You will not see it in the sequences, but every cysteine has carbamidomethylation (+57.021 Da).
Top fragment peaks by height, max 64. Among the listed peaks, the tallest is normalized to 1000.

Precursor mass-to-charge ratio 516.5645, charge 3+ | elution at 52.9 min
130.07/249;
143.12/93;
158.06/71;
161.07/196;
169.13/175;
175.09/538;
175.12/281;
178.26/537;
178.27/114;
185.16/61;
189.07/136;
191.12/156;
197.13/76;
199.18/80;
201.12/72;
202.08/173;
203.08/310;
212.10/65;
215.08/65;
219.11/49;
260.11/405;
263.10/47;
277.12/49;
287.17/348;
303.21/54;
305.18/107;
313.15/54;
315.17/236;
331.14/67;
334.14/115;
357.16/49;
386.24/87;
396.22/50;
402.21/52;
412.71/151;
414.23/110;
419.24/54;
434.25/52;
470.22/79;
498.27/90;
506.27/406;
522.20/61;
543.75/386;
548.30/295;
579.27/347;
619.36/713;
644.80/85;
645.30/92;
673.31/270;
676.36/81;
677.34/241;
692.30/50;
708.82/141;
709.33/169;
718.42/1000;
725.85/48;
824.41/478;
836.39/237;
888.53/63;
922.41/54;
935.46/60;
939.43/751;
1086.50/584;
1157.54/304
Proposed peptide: MAGMAFDFENMKR [firm]
Modified residues: none
Formula: C66H102N18O19S3
Error: -0.9 ppm
Explained intensity: 55%
Bond coverage: 12 of 12
From protein: Rab GDP dissociation inhibitor (GDI1, A0A2I3NBC2)
Residues: 501-513
Neutral mass: 1546.672 Da
Order not shown by the fragments: none
Peak identities:
* 161.07 = int(GM-28)
* 175.09 = a2
* 175.12 = y1
* 189.07 = int(GM)
* 191.12 = int(AF-28)
* 203.08 = b2
* 219.11 = int(AF)
* 260.11 = b3
* 263.10 = int(FD)
* 277.12 = int(FE)
* 303.21 = y2
* 331.14 = int(AGMA)
* 334.14 = int(AFD)
* 412.71 = y6^2
* 434.25 = y3
* 470.22 = y7^2
* 522.20 = int(FENM)
* 543.75 = y8^2
* 548.30 = y4
* 579.27 = y9^2
* 644.80 = y10^2
* 645.30 = y10^2 13C
* 673.31 = y11^2
* 677.34 = y5
* 708.82 = y12^2
* 709.33 = y12^2 13C
* 824.41 = y6
* 922.41 = y7-17
* 939.43 = y7
* 1086.50 = y8
* 1157.54 = y9
Likely interfering peptide: SGGIVISPFR, 2+, precursor 516.79. Ions: b3 202.08, b4 315.17, b5 414.23, y3 419.24, y4 506.27, y5 619.36, y6 718.42, y8 888.53

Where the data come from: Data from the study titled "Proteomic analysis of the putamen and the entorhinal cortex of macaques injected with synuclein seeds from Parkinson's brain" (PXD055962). Conditions of this sample: organism: Papio (baboon). Digestion enzyme: trypsin. The measurements used Orbitrap Fusion Lumos as the mass spectrometer and HCD for fragmentation.